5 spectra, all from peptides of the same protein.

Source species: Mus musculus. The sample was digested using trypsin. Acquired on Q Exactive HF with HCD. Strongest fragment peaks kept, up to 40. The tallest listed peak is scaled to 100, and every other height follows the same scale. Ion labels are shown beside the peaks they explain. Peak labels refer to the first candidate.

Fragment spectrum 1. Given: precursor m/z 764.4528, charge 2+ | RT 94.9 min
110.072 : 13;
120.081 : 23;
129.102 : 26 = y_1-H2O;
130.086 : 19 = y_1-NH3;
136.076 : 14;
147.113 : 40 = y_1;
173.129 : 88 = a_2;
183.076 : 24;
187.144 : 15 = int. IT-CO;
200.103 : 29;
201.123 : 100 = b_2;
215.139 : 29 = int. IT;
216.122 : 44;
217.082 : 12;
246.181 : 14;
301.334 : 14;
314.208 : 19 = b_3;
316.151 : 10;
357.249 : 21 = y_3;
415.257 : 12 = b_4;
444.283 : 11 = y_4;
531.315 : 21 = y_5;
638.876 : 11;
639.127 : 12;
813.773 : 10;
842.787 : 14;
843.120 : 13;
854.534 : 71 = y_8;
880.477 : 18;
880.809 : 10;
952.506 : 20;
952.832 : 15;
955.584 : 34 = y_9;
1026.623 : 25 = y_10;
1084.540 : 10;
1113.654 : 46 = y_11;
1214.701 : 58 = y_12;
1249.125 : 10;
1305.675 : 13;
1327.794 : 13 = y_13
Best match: SIITSATPLISSPLK
Chance of being right: 99%
Competing matches: none in contention

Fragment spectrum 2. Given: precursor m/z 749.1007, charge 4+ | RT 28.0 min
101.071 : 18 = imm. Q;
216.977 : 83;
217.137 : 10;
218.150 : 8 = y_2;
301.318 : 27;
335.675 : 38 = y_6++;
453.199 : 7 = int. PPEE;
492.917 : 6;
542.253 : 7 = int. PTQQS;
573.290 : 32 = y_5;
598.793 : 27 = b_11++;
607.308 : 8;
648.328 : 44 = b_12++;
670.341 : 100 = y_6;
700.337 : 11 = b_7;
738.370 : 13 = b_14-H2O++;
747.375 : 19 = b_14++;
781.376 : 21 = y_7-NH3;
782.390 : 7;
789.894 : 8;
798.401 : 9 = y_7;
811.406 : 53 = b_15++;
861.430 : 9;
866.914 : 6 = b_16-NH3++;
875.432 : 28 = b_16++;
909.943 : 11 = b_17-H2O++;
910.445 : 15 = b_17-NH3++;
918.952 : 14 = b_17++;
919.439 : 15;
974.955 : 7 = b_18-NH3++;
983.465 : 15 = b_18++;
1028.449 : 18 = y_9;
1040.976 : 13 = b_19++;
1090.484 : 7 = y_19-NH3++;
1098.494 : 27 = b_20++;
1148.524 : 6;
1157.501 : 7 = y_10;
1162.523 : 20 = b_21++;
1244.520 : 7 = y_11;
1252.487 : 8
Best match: APSRSNSPENRVPTQQSEDDQPPEEAK
Chance of being right: 99%
Competing matches: none in contention

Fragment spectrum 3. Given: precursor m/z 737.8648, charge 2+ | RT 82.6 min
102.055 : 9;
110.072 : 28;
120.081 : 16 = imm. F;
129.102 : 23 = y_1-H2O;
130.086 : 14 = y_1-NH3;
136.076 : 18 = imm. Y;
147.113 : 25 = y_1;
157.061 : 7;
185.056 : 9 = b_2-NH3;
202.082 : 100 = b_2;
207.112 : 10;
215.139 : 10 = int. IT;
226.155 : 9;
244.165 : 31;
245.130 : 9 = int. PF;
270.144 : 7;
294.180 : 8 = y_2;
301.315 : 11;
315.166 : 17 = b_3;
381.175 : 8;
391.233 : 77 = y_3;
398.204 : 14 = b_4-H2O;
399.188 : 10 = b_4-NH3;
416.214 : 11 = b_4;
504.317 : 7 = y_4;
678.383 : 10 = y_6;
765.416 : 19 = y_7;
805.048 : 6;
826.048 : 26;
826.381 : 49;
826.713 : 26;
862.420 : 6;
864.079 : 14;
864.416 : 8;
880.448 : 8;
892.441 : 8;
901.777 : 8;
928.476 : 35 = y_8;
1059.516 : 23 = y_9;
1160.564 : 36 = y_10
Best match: SNITMYSSSLPFK
Chance of being right: 99%
Competing matches: none in contention

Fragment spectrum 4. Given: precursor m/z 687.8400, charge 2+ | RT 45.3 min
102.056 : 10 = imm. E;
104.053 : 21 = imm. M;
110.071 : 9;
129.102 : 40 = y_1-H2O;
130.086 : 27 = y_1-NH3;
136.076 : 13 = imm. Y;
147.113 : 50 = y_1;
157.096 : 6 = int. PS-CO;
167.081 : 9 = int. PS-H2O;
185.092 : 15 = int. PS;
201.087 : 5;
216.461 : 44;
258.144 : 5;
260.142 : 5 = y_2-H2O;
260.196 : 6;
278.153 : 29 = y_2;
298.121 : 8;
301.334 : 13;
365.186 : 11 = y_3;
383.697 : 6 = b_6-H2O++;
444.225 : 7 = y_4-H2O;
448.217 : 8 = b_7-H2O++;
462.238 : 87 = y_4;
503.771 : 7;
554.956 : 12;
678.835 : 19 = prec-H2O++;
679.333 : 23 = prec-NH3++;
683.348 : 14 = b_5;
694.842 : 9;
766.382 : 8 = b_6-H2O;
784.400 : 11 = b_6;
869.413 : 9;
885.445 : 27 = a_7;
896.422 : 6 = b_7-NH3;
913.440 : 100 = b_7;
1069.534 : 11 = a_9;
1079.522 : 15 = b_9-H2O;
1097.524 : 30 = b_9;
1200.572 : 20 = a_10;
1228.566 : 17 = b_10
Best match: RYSYLTEPSMK
Chance of being right: 99%
Competing matches: none in contention

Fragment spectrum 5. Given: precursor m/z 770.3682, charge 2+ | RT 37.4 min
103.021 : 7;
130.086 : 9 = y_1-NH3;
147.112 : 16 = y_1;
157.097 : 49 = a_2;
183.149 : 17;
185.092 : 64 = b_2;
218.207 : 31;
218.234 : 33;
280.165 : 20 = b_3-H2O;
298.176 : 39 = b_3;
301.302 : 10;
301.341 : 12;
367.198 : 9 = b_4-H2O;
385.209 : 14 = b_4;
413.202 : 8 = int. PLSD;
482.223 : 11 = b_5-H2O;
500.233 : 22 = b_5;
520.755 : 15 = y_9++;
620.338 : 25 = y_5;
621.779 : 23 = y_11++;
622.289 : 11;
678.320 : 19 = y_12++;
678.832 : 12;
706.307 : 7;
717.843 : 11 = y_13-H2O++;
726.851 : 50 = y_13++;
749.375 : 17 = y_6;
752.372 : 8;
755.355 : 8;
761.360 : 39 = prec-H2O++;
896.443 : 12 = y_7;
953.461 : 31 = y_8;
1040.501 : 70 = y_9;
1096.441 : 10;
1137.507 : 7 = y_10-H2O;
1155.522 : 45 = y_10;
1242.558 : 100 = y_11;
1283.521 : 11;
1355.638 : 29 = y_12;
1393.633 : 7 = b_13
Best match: SPLSDSGFETRSEK
Chance of being right: 99%
Competing matches: none in contention

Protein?
480-kDa ankyrinG (Ank3, W6PPR4).